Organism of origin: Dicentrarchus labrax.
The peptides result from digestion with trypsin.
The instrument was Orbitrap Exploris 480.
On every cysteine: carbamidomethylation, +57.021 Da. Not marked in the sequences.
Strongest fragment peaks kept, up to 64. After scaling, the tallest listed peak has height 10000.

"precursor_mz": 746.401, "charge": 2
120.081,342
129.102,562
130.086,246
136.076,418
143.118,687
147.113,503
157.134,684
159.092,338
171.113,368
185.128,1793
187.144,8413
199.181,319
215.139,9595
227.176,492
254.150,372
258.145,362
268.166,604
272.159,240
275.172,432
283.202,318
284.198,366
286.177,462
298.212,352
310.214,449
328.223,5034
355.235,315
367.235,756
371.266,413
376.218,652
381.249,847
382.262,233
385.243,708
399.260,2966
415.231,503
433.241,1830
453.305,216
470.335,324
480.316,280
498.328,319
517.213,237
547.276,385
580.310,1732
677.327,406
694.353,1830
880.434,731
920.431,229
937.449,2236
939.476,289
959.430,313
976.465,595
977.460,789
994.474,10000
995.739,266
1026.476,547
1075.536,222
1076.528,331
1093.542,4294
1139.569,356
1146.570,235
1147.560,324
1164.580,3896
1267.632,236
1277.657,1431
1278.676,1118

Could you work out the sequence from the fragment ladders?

Precursor m/z 746.401 at 2+ works out to 1490.787 Da neutral mass.

y ions: C-terminus first, starting mass water plus a proton (19.018):
y1 147.113: +128.095 = K
y2 275.172: +128.059 = Q
y3 376.218: +101.046 = T
y4 433.241: +57.023 = G
y5 580.310: +147.069 = F
y6 694.353: +114.043 = N
y7 880.434: +186.081 = W
y8 937.449: +57.015 = G
y9 994.474: +57.025 = G
y10 1093.542: +99.068 = V
y11 1164.580: +71.038 = A
y12 1277.657: +113.077 = L/I
Whole peptide (MH+) minus the last y ion: 214.14 = possibly L/I + T

b ladder, starting at 1.007 for a proton, read from the N-terminus:
b2 215.139: +214.132 = possibly L/I + T
b3 328.223: +113.084 = L/I
b4 399.260: +71.037 = A
b5 498.328: +99.068 = V

The steps fix <214.132>LAVGGWNFGTQK, where a mass stands for residues that they leave open. Any L could be I.

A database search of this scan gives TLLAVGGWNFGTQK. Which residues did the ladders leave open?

- TL: calculated 214.132, observed 214.132
Whole peptide: calculated 1490.788 Da, measured 1490.787.

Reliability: 99%
Fragment annotation:
- 120.081: immonium F
- 129.102: y1-H2O
- 130.086: y1-NH3
- 143.118: int(AV-CO)
- 147.113: y1
- 157.134: int(LA-CO)
- 159.092: immonium W
- 171.113: int(AV)
- 185.128: int(LA)
- 187.144: a2
- 199.181: int(LL-CO)
- 215.139: b2
- 227.176: int(LL)
- 258.145: y2-NH3
- 275.172: y2
- 284.198: int(LAV)
- 298.212: int(LLA)
- 310.214: b3-H2O
- 328.223: b3
- 371.266: a4
- 376.218: y3
- 381.249: b4-H2O
- 399.260: b4
- 415.231: y4-H2O
- 433.241: y4
- 470.335: a5
- 480.316: b5-H2O
- 498.328: b5
- 547.276: y10++
- 580.310: y5
- 677.327: y6-NH3
- 694.353: y6
- 880.434: y7
- 920.431: y8-NH3
- 937.449: y8
- 976.465: y9-H2O
- 994.474: y9
- 1075.536: y10-H2O
- 1093.542: y10
- 1146.570: y11-H2O
- 1147.560: y11-NH3
- 1164.580: y11
- 1277.657: y12